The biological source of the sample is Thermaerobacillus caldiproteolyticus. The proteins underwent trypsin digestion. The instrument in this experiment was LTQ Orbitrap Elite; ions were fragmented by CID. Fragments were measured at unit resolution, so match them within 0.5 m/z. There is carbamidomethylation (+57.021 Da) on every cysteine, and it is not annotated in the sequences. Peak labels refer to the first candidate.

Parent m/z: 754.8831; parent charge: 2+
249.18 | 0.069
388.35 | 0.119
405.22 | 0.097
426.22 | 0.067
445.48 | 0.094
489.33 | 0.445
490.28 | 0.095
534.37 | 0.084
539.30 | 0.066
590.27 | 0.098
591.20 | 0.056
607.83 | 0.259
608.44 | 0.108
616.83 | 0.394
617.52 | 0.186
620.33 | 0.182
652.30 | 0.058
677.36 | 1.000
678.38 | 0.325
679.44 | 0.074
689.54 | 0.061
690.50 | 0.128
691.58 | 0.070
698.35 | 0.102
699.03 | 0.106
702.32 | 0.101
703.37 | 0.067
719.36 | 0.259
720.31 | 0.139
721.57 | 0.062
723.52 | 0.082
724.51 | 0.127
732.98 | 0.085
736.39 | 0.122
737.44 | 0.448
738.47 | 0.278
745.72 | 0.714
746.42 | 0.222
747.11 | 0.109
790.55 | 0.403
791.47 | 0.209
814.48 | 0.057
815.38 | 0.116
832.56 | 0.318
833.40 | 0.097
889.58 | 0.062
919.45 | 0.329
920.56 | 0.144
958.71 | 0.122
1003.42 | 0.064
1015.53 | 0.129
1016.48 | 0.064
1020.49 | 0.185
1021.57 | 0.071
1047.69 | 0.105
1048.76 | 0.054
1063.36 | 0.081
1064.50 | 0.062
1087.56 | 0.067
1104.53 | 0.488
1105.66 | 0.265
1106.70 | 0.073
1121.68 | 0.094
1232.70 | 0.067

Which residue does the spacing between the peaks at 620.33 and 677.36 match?
The interval measures 57.03 and matches glycine (G), residue mass 57.02.

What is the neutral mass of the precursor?
Subtract 1.00728 from the m/z and multiply the result by 2: 1507.752 Da.

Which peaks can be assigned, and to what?
489.33 is y4, 620.33 is y5, 677.36 is y6, 790.55 is y7, 919.45 is y8, 1047.69 is y9, 1104.53 is y10, 1232.70 is y11, 616.83 is y11++, 698.35 is y12++, 405.22 is b3, 590.27 is b5, 719.36 is b6, 832.56 is b7, 889.58 is b8, 1020.49 is b9, 1121.68 is b10, 1087.56 is y10-NH3, 607.83 is y11-H2O++, 689.54 is y12-H2O++, 702.32 is b6-NH3, 814.48 is b7-H2O, 815.38 is b7-NH3, 1003.42 is b9-NH3, 249.18 is a2, 388.35 is y3 or b3-NH3, 745.72 is precursor-H2O++, 490.28 is y4 13C, 678.38 is y6 13C, 720.31 is b6 13C, 791.47 is y7 13C, 833.40 is b7 13C, 920.56 is y8 13C, 1021.57 is b9 13C, 1048.76 is y9 13C, 1105.66 is y10 13C

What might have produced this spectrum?
IYQGQEIGMTNVR (confidence 99%)

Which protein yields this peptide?
Alpha-amylase (HNR31_001529, A0A7V9Z642), residues 361 to 373.

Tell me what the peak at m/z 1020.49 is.
The ion b9 accounts for m/z 1020.49: the first 9 residues (IYQGQEIGM), charge 1+.

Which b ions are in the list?
b3, b5, b6, b7, b8, b9 and b10.

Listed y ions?
y4, y5, y6, y7, y8, y9, y10, y11 and y12.